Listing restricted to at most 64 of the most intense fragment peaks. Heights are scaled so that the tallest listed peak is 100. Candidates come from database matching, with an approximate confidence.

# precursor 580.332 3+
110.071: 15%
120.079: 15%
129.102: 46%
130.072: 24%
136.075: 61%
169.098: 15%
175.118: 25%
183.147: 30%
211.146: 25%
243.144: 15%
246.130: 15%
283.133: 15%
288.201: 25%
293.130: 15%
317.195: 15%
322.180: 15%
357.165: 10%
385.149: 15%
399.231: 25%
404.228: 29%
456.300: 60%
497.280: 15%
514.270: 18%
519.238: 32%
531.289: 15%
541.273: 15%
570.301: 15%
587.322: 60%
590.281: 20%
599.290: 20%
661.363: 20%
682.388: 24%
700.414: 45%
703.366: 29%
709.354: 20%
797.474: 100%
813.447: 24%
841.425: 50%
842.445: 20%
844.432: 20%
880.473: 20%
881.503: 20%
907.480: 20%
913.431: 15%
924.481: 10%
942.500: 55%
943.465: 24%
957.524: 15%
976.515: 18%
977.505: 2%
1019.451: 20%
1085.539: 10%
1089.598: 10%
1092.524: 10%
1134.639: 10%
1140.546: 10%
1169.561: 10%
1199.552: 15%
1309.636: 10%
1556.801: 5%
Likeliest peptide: LKESELLEPLMPAIR - high, 99%
PTMs: none
Chemical formula: C78H135N19O23S
Monoisotopic mass: 1737.9699 Da
Intensity explained: 35%
Cleavages seen: 7 of 14
Order not shown by the fragments: K2-E8, P12-A13
Ion assignments: y1 = 175.118, y2 = 288.201, y7(2+) = 399.231, y4 = 456.300, y5-17 = 570.301, y5 = 587.322, b6-18 = 682.388, y6 = 700.414, y7 = 797.474, y14(2+) = 813.447, b8-18 = 924.481, b8 = 942.500, b10-18 = 1134.639

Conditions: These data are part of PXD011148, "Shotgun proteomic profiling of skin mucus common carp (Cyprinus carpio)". The sample analysed here came from Cyprinus carpio. The sample: material: skin mucus; treatment: non-exposed control; group: non-exposed control. The digest was prepared with trypsin. The measurements were made on TripleTOF 5600.